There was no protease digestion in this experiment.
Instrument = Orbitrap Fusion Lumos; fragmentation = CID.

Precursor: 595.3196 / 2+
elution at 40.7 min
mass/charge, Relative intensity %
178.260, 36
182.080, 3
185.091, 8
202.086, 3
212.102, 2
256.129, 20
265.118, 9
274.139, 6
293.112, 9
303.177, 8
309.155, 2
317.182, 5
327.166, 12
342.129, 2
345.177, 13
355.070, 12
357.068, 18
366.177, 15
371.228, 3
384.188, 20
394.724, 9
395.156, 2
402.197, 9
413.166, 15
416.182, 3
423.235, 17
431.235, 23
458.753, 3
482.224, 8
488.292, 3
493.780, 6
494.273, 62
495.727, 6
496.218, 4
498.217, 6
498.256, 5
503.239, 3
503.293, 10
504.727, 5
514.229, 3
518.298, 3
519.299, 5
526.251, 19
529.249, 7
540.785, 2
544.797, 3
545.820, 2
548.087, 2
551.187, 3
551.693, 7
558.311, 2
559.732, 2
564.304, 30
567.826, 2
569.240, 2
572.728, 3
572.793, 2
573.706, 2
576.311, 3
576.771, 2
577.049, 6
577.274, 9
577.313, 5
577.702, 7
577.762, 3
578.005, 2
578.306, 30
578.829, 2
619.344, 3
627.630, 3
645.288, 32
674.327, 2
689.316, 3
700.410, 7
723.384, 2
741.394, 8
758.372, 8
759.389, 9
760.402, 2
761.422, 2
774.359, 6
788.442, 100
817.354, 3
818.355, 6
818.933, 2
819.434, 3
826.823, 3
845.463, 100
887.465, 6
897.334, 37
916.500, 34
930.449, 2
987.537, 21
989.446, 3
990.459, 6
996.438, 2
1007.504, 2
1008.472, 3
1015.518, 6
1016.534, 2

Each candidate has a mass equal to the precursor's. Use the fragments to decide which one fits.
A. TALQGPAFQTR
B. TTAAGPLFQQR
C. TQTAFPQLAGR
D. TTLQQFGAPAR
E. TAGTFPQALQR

Choice B (TTAAGPLFQQR). How many b and y ions does each candidate match? 2 for A, 17 for B, 7 for C, 4 for D and 4 for E.

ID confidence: firm
Fragment ions:
185.091  b2-H2O
256.129  b3-H2O
274.139  b3
303.177  y2
317.182  a4
327.166  b4-H2O
345.177  b4
384.188  b5-H2O
394.724  y6 2+
402.197  b5
423.235  y7 2+
431.235  y3
458.753  y8 2+
494.273  y9 2+
544.797  y10 2+
578.306  y4
741.394  b8-H2O
788.442  y6
845.463  y7
887.465  b9
916.500  y8
987.537  y9
1015.518  b10